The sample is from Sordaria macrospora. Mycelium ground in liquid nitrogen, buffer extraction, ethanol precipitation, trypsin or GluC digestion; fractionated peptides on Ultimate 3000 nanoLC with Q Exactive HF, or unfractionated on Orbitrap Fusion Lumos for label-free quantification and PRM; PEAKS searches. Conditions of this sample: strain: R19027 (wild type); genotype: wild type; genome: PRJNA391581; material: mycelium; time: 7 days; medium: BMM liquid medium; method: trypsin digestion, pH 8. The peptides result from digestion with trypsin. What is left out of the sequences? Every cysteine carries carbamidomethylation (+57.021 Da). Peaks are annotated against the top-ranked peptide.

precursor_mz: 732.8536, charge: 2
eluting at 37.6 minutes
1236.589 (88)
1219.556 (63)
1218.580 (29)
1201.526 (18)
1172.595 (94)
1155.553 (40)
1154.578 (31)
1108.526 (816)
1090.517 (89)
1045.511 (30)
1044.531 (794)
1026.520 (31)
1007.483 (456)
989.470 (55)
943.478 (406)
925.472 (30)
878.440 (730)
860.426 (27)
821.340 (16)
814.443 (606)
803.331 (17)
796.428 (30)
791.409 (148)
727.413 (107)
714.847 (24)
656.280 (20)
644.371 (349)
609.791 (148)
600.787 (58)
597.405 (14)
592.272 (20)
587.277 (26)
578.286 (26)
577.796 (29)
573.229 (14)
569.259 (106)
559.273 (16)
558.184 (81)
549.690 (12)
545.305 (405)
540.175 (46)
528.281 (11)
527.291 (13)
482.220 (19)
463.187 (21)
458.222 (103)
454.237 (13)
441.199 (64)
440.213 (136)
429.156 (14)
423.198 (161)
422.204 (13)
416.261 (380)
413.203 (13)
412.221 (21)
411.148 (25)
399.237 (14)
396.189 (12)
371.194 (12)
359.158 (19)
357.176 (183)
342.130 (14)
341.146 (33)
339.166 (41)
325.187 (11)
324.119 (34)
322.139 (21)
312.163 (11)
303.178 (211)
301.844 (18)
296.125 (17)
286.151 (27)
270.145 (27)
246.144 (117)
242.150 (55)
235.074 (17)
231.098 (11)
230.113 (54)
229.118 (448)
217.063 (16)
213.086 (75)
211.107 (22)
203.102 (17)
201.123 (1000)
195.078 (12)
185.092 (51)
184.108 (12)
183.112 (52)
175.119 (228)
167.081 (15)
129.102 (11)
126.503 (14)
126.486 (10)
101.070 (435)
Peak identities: y1 +R = 175.119, y2 +Q = 303.178, y3 +L = 416.261, y4 +E = 545.305, y5 +V = 644.371, y6 +M(+15.99) = 791.409, y7 +S = 878.440, y8 +E = 1007.483, y9 +T = 1108.526, y10 +Q = 1236.589, b2 +DL = 229.118, b3 +Q = 357.176, b4 +T = 458.222, b7 +ESM(+15.99) = 821.340, y2-NH3 = 286.151, y3-NH3 = 399.237, y4-H2O = 527.291, y4-NH3 = 528.281, y6-CH4SO = 727.413, y7-CH4SO = 814.443, y7-H2O = 860.426, y8-CH4SO = 943.478, y8-H2O = 989.470, y9-CH4SO = 1044.531, y9-H2O = 1090.517, y10-CH4SO = 1172.595, y10-H2O = 1218.580, y10-NH3 = 1219.556, y10-H2O++ = 609.791, b2-H2O = 211.107, b3-H2O = 339.166, b4-H2O = 440.213, b4-NH3 = 441.199, b5-H2O = 569.259, b7-H2O = 803.331, a2 = 201.123, internal TE-CO = 203.102, internal TE-H2O = 213.086, internal SM(+15.99)-H2O = 217.063, internal QT = 230.113, internal TE = 231.098, internal SM(+15.99) = 235.074, internal LQ = 242.150, internal QTE-H2O = 341.146, internal QTE = 359.158, internal ELQ = 371.194, internal ESM(+15.99)V = 463.187, immonium Q = 101.070
Candidate peptides:
1. DLQTESM(+15.99)VELQR: 0.99
Formula: C59H101N17O24S
Monoisotopic mass: 1463.6926 Da
Precursor error: +0.0 ppm
Matched intensity: 87%
Source protein: Importin N-terminal domain-containing protein (SMACR_03497, A0A8S8ZF36)
Position in protein: 621-632
Residues the ladder does not order: D1-L2